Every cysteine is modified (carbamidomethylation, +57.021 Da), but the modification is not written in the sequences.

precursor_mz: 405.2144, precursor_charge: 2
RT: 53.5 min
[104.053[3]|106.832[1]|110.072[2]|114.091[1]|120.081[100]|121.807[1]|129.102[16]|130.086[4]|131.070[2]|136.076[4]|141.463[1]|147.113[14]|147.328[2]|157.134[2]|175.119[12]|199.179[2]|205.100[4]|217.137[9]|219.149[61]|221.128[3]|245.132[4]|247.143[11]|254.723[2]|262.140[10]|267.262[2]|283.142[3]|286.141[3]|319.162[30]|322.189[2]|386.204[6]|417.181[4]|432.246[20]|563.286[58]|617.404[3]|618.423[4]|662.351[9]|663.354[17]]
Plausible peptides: {"FVMLGDK": "99%"}
Molecular formula: C37H60N8O10S
Theoretical neutral mass: 808.4153 Da
Share of listed intensity explained: 82%
Backbone bonds with an ion: 6 of 6
Measured neutral mass: 808.414 Da
Stretches of unproven order: none
Fragment annotation: y_1 = 147.113; y_2 = 262.140; y_3 = 319.162; y_4 = 432.246; y_5 = 563.286; y_6 = 662.351; b_2 = 247.143; y_1-H2O = 129.102; y_1-NH3 = 130.086; a_2 = 219.149; int. ML-CO = 217.137; int. ML = 245.132; int. LGD = 286.141; int. MLGD = 417.181; immonium M = 104.053; immonium F = 120.081

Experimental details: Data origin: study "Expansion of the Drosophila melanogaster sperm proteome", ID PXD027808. This sample is of Drosophila melanogaster origin. The sample: strain: w1118; material: sperm from seminal vesicles; time: 7 days old; medium: cornmeal medium. Digestion: trypsin. Data were collected on Q Exactive.